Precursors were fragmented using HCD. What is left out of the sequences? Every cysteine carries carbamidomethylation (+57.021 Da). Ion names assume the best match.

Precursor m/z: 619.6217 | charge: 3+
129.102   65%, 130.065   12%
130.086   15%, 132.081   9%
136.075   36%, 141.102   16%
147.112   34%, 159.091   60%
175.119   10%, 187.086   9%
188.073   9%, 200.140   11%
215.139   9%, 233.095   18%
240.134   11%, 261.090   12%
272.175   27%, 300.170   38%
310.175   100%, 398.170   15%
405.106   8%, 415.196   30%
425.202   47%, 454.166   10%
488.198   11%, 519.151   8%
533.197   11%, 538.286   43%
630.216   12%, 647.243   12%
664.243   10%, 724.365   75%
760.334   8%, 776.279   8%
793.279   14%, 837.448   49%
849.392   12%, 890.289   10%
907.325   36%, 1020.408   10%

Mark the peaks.
y1 +K: 147.112
y2 +Y: 310.175
y3 +D: 425.202
y4 +L: 538.286
y5 +W: 724.365
y6 +L: 837.448
b2 +ME: 261.090
b5 +KCD: 664.243
b6 +E: 793.279
b7 +N: 907.325
b7^2: 454.166
b8 +I: 1020.408
y1-18: 129.102
y1-17: 130.086
a2: 233.095
int. LW-28: 272.175
int. LW: 300.170
int. CDE: 405.106
int. WLD: 415.196
int. CDEN: 519.151
int. EKCD: 533.197
Y immonium: 136.075
W immonium: 159.091

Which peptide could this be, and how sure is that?
MEKCDENILWLDYK
How sure: confident, 99%

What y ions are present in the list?
y1, y2, y3, y4, y5 and y6.

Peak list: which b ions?
b2, b5, b6, b7 and b8.

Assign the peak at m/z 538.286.
The ion observed at m/z 538.286 is y4. It represents the last 4 residues (LDYK), charge 1+.

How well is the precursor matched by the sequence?
Against the calculated m/z of 619.6234, the error is -2.8 ppm.